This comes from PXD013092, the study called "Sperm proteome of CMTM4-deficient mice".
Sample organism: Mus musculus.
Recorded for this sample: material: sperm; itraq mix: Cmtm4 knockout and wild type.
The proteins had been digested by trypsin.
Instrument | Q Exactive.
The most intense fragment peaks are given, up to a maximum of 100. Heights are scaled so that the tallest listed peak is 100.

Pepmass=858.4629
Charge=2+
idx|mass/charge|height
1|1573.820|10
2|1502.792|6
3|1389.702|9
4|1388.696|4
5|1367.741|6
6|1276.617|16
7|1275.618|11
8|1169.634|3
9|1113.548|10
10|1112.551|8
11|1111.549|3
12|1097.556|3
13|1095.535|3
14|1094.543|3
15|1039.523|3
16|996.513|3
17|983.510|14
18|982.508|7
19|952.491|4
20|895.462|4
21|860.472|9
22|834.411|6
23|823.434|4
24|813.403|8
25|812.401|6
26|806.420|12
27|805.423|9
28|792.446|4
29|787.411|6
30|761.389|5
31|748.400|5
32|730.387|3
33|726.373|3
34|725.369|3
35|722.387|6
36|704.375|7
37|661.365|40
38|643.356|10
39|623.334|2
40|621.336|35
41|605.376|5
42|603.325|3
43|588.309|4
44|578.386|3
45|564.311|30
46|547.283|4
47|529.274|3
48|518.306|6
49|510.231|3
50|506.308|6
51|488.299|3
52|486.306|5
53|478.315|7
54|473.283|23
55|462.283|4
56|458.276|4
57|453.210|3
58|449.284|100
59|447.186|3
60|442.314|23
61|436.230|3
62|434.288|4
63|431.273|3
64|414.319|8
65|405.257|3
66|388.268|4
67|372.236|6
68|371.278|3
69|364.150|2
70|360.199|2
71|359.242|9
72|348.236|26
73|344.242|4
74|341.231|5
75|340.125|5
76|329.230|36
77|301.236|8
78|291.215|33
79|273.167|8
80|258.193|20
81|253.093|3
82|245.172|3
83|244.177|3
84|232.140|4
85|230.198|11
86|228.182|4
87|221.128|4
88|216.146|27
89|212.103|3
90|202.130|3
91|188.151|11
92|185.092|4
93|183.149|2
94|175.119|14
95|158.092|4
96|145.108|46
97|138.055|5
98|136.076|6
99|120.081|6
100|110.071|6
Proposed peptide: [iTRAQ4plex]-ALLYEGISHDLQGR
Assignment confidence: confident
Alternatives: none found
PTMs: an iTRAQ 4-plex tag on the N-terminus | Elemental formula: C73[13C]3H122N21[15N]O23 | Monoisotopic mass: 1714.9124 Da | Mass error: -0.7 ppm | Share of listed intensity explained: 28% | Backbone bonds with an ion: 12 of 13 | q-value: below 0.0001 | Protein match: Protein SPMIP1 (Spmip1, B9EJX3) | Position in protein: 98-111 | Order not shown by the fragments: G6-I7
Explained peaks: 175.119 [y1], 232.140 [y2], 360.199 [y3], 473.283 [y4], 588.309 [y5], 725.369 [y6], 812.401 [y7], 982.508 [y9], 1111.549 [y10], 216.146 [b1], 329.230 [b2], 442.314 [b3], 605.376 [b4], 158.092 [y1-NH3], 188.151 [a1], 301.236 [a2], 414.319 [a3], 340.125 [internal SHD], 453.210 [internal ISHD], 110.071 [imm H], 136.076 [imm Y], 145.108 [whole tag]